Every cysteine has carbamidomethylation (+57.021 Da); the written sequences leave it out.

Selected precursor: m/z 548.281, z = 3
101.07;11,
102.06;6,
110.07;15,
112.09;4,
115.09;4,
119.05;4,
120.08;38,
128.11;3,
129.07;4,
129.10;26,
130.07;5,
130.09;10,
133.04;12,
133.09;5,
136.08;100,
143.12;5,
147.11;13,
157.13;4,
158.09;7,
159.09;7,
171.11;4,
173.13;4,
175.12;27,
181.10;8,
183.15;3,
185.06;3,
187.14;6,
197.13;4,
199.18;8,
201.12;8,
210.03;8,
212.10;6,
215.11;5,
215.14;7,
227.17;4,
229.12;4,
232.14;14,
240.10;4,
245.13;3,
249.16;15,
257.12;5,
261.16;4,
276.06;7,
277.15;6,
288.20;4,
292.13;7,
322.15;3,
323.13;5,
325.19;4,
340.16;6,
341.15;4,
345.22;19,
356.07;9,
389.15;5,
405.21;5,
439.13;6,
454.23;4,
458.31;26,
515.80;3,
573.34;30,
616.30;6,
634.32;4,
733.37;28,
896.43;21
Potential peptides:
1) LYQQTIYCDILGR [confident]
Modified residues: only the fixed ones | Monoisotopic mass: 1641.8185 Da | Share of listed intensity explained: 64% | Cleavages seen: 10 of 12 | Protein's organism: Homo sapiens | Measured neutral mass: 1641.821 Da
Ions assigned:
101.07;11 immonium Q,
102.06;6 none,
110.07;15 none,
112.09;4 immonium R-NH3,
115.09;4 none,
119.05;4 none,
120.08;38 none,
128.11;3 none,
129.07;4 none,
129.10;26 none,
130.07;5 none,
130.09;10 none,
133.04;12 immonium C(cam),
133.09;5 none,
136.08;100 immonium Y,
143.12;5 internal LG-CO,
147.11;13 none,
157.13;4 none,
158.09;7 y1-NH3,
159.09;7 none,
171.11;4 internal LG,
173.13;4 none,
175.12;27 y1,
181.10;8 none,
183.15;3 none,
185.06;3 none,
187.14;6 internal TI-CO,
197.13;4 internal TI-H2O,
199.18;8 internal IL-CO,
201.12;8 internal DI-CO,
210.03;8 none,
212.10;6 none,
215.11;5 y2-NH3,
215.14;7 internal TI,
227.17;4 internal IL,
229.12;4 internal DI,
232.14;14 y2,
240.10;4 none,
245.13;3 none,
249.16;15 a2,
257.12;5 internal QQ,
261.16;4 none,
276.06;7 internal CD,
277.15;6 b2,
288.20;4 none,
292.13;7 internal YQ,
322.15;3 none,
323.13;5 none,
325.19;4 none,
340.16;6 none,
341.15;4 none,
345.22;19 y3,
356.07;9 none,
389.15;5 internal CDI,
405.21;5 b3,
439.13;6 internal YCD,
454.23;4 none,
458.31;26 y4,
515.80;3 none,
573.34;30 y5,
616.30;6 none,
634.32;4 b5,
733.37;28 y6,
896.43;21 y7

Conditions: Sample: Homo sapiens. Sample details: material: ejaculated spermatozoa. Proteins were subjected to digestion with trypsin. Peptides were fragmented with HCD.